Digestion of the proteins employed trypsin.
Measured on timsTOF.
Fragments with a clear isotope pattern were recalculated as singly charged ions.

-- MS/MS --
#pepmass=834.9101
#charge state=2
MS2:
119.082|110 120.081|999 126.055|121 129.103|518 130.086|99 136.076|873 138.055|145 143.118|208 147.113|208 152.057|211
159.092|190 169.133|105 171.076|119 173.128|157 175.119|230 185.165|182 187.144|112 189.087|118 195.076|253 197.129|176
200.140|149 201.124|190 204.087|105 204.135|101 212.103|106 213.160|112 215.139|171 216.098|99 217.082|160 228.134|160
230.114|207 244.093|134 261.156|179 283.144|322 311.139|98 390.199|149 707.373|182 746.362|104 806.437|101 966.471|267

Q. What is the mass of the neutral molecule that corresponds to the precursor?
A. It comes to 1667.806 Da, via (m/z − 1.00728) × 2.

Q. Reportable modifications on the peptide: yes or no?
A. Yes. The peptide carries the following: oxidation on M5 and carbamidomethylation on C7.

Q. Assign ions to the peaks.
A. 147.11: y1 +K, 204.14: y2 +G, 261.16: y3 +G, 390.20: y4 +E, 707.37: y7 +GFL, 806.44: y8 +V, 966.47: y9 +C[Carbamidomethyl], 215.14: b2 +IT, 129.10: y1-18, 130.09: y1-17, 197.13: b2-18, 187.14: a2, 244.09: internal EGG, 120.08: imm F

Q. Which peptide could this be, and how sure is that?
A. ITNNM[Oxidation]IC[Carbamidomethyl]VGFLEGGK
Confidence: 99%

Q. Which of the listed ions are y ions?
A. y1, y2, y3, y4, y7, y8 and y9.

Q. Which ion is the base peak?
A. m/z: 120.081 | Ion: imm F | Description: the immonium ion of phenylalanine

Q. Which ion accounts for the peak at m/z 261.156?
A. That's y3 at m/z 261.156, in other words the last 3 residues (GGK), charge 1+.